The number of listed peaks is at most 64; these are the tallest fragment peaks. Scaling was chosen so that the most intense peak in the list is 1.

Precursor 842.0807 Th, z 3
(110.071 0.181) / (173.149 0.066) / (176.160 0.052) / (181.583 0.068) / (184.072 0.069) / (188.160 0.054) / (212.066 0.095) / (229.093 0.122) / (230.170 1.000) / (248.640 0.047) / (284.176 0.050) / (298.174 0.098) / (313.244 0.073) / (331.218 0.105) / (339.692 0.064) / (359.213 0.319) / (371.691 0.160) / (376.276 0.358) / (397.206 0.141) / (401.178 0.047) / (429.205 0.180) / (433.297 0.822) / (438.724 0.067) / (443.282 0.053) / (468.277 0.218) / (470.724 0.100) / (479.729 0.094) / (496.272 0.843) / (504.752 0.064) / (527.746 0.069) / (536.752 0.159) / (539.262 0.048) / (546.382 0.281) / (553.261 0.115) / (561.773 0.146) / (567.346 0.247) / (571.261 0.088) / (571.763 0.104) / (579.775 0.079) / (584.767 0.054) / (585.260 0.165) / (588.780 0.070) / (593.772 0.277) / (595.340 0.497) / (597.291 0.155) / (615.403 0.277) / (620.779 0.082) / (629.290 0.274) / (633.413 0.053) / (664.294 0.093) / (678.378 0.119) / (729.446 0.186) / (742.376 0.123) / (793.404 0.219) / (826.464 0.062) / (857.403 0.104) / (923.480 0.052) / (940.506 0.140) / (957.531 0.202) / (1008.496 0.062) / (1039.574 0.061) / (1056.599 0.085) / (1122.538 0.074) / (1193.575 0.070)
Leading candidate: (tmt)-EHVM(ox)DTNNALVNNNS(ph)LGK(tmt)
ID confidence: 99%
Modified residues: a TMT 6/10/11-plex tag on the N-terminus, oxidation on M4, phosphorylation on S15 and a TMT 6/10/11-plex tag on K18
Elemental formula: C96[13C]8H173N28[15N]2O38PS
Explained intensity: 79%
Bond coverage: 12 of 17
Protein: ATP-dependent RNA helicase DHX57, putative (PF3D7_0310500, O77360)
Species: Plasmodium falciparum
Residues whose order the peaks leave open: L10-S15
Fragment matches:
(110.071 0.181) "immonium H" / (173.149 0.066) "?" / (176.160 0.052) "?" / (181.583 0.068) "?" / (184.072 0.069) "?" / (188.160 0.054) "?" / (212.066 0.095) "?" / (229.093 0.122) "int(NN)" / (230.170 1.000) "whole tag" / (248.640 0.047) "b2^2" / (284.176 0.050) "?" / (298.174 0.098) "b3^2" / (313.244 0.073) "?" / (331.218 0.105) "a1" / (339.692 0.064) "?" / (359.213 0.319) "b1" / (371.691 0.160) "b4^2" / (376.276 0.358) "y1" / (397.206 0.141) "?" / (401.178 0.047) "int(TNNA)" / (429.205 0.180) "b5^2" / (433.297 0.822) "y2" / (438.724 0.067) "?" / (443.282 0.053) "?" / (468.277 0.218) "a2" / (470.724 0.100) "b6-H2O^2" / (479.729 0.094) "b6^2" / (496.272 0.843) "b2" / (504.752 0.064) "?" / (527.746 0.069) "b7-H2O^2" / (536.752 0.159) "b7^2" / (539.262 0.048) "?" / (546.382 0.281) "y3" / (553.261 0.115) "?" / (561.773 0.146) "?" / (567.346 0.247) "a3" / (571.261 0.088) "?" / (571.763 0.104) "?" / (579.775 0.079) "?" / (584.767 0.054) "b8-H2O^2" / (585.260 0.165) "b8-NH3^2" / (588.780 0.070) "?" / (593.772 0.277) "b8^2" / (595.340 0.497) "b3" / (597.291 0.155) "?" / (615.403 0.277) "y4-H3PO4" / (620.779 0.082) "b9-NH3^2" / (629.290 0.274) "b9^2" / (633.413 0.053) "?" / (664.294 0.093) "?" / (678.378 0.119) "b4-CH4SO" / (729.446 0.186) "y5-H3PO4" / (742.376 0.123) "b4" / (793.404 0.219) "b5-CH4SO" / (826.464 0.062) "?" / (857.403 0.104) "b5" / (923.480 0.052) "?" / (940.506 0.140) "?" / (957.531 0.202) "y7-H3PO4" / (1008.496 0.062) "b7-CH4SO" / (1039.574 0.061) "?" / (1056.599 0.085) "y8-H3PO4" / (1122.538 0.074) "b8-CH4SO" / (1193.575 0.070) "b9-CH4SO"

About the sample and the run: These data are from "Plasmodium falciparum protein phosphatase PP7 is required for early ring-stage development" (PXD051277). Taxonomy: Plasmodium falciparum 3D7. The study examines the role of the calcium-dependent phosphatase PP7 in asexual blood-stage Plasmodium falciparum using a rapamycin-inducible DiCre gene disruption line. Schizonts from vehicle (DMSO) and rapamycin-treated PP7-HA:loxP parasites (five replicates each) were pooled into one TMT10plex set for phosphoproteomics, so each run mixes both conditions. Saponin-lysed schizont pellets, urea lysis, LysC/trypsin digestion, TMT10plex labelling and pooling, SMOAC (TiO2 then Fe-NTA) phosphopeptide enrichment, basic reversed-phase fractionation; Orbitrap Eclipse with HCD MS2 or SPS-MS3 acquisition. Experimental condition: strain: 3D7 DiCre PP7-HA:loxP; material: schizonts (saponin-lysed parasite pellet); medium: RPMI 1640 with Albumax II in human erythrocytes; extract: SMOAC phosphopeptide enrichment, basic reversed-phase fractionation; tmt channels: vehicle (DMSO) vs rapamycin-induced PP7 disruption, 5 each; fraction: fraction 4. The peptides result from digestion with trypsin. Instrument: Orbitrap Eclipse; fragmentation: HCD.